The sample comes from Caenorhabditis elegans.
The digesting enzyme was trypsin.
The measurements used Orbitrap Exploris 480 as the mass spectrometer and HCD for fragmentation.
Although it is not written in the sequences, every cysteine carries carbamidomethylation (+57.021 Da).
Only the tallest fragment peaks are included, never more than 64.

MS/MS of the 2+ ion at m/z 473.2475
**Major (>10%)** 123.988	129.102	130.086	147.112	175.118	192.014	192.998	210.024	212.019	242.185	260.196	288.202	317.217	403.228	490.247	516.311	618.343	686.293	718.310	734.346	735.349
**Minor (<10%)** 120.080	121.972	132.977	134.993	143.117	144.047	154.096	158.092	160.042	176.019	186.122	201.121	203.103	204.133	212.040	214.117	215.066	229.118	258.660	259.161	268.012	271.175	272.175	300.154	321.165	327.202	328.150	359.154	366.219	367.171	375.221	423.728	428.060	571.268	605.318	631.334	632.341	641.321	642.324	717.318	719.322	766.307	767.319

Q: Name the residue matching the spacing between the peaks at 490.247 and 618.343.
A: They sit 128.096 apart, and that matches lysine (K) (residue mass 128.095).

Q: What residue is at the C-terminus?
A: The residue is lysine (K).

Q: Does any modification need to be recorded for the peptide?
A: Yes. Mods: acetylation on the N-terminus.

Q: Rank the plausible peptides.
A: [+42.0106]-GDLKDDLK, probability 99%

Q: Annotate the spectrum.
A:
| m/z | ion |
|---|---|
| 129.102 | y1-18 |
| 130.086 | y1-17 |
| 147.112 | y1 |
| 215.066 | b2 |
| 242.185 | y2-18 |
| 260.196 | y2 |
| 300.154 | a3 |
| 328.150 | b3 |
| 359.154 | internal KDD |
| 366.219 | y6^2 |
| 375.221 | y3 |
| 423.728 | y7^2 |
| 490.247 | y4 |
| 571.268 | b5 |
| 618.343 | y5 |
| 686.293 | b6 |